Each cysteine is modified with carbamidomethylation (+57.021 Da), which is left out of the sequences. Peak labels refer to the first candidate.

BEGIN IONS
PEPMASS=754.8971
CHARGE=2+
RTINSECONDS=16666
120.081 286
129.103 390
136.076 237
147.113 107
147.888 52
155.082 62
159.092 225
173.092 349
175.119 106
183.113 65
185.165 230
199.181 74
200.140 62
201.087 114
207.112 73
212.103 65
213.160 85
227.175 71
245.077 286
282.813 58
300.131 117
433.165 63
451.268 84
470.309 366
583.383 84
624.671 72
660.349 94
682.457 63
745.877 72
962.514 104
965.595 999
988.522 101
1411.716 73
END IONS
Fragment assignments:
159.092,immonium W
175.119,y1
185.165,int(VL-28)
213.160,int(VL)
245.077,b2
300.131,int(NGQ)
470.309,y4
682.457,y6
965.595,y8
Peptide call: DENGQPWVLPVVR
Confidence in the match: very strong
Modified residues: none; Molecular formula: C68H105N19O20; Calculated monoisotopic mass: 1507.7783 Da; Precursor mass error: +0.9 ppm; Cleavages seen: 5 of 12; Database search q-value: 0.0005; Observed mass: 1507.780 Da

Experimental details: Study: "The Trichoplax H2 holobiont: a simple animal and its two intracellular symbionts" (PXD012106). In terms of species, the sample is from Trichoplax sp. H2. Recorded for this sample: material: whole animals. The peptides come from proteins digested with trypsin. MS/MS on Q Exactive, fragmentation by HCD.